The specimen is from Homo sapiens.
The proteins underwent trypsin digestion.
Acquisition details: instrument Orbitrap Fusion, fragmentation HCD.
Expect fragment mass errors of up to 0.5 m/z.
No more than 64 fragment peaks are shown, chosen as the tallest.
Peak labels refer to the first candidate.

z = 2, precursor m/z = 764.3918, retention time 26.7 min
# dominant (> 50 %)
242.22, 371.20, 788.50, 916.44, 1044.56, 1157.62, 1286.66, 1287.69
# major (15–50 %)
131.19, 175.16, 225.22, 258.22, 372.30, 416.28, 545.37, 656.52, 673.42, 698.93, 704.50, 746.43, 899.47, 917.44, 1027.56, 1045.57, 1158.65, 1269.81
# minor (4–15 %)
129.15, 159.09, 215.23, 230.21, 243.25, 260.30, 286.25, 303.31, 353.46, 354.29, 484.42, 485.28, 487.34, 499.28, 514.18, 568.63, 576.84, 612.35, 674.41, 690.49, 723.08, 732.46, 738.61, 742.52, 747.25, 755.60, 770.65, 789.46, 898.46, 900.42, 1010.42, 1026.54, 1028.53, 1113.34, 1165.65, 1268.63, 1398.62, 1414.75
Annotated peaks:
* 175.16 = y1 +R
* 303.31 = y2 +Q
* 416.28 = y3 +L
* 545.37 = y4 +E
* 673.42 = y5 +Q
* 788.50 = y6 +D
* 916.44 = y7 +Q
* 1044.56 = y8 +Q
* 1157.62 = y9 +L
* 1286.66 = y10 +E
* 1414.75 = y11 +Q
* 242.22 = b2 +IQ
* 371.20 = b3 +E
* 484.42 = b4 +L
* 612.35 = b5 +Q
* 286.25 = y2-NH3
* 898.46 = y7-H2O
* 899.47 = y7-NH3
* 1026.54 = y8-H2O
* 1027.56 = y8-NH3
* 1268.63 = y10-H2O
* 698.93 = y11-H2O²⁺
* 225.22 = b2-NH3
* 354.29 = b3-NH3
* 755.60 = precursor-H2O²⁺
* 372.30 = b3 isotope
* 674.41 = y5 isotope
* 789.46 = y6 isotope
* 900.42 = y7-NH3 isotope
* 917.44 = y7 isotope
* 1028.53 = y8-NH3 isotope
* 1045.57 = y8 isotope
* 1158.65 = y9 isotope
* 1287.69 = y10 isotope
Match: IQELQQDQELQR (firm)
Mass error: +0.1 ppm | Share of listed intensity explained: 76% | Source protein: Cytochrome P450 4A11 (CYP4A11, Q02928)